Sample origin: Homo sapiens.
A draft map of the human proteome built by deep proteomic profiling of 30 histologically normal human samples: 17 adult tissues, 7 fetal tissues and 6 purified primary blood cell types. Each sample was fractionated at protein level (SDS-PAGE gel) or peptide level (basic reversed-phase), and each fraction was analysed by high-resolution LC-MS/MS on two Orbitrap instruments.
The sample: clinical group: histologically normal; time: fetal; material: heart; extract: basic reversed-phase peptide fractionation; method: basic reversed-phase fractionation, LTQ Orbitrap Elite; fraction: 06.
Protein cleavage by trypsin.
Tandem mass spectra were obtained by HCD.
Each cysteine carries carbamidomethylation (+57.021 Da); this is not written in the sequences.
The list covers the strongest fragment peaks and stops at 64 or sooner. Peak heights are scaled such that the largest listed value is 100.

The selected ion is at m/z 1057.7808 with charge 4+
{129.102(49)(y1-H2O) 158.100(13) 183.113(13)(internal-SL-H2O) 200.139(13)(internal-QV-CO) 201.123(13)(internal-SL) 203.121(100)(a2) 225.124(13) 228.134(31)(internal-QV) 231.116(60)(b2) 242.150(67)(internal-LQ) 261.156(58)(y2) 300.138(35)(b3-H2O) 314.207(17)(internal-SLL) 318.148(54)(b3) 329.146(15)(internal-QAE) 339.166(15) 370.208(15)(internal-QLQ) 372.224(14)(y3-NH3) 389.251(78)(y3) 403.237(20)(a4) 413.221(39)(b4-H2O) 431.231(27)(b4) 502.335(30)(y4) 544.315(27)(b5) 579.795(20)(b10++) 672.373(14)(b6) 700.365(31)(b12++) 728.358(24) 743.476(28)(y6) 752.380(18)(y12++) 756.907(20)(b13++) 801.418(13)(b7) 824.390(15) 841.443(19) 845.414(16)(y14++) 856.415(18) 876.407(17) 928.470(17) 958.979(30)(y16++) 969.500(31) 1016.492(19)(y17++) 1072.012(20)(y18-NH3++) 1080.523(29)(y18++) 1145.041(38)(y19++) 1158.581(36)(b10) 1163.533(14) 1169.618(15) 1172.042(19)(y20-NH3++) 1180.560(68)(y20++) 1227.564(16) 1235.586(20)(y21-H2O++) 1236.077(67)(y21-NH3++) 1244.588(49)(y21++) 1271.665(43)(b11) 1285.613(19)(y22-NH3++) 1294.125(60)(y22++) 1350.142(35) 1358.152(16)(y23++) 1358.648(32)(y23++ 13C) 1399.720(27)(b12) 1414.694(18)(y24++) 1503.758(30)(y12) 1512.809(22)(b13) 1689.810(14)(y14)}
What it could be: {"MVSLLQEKNDLQLQVQAEQDNLADAEERCDQLIKNK at M+1": "90%"}
Monoisotopic mass: 4226.0947 Da
Intensity explained: 86%
Backbone bonds with an ion: 23 of 35
Protein match: Myosin-7 (MYH7, P12883)
Precursor neutral mass: 4227.094 Da (M+1 peak)
Order not fixed by the main ion series: M1-V2, K8-D10, N21-L22, A23-D24, A25-D30, Q31-L32, N35-K36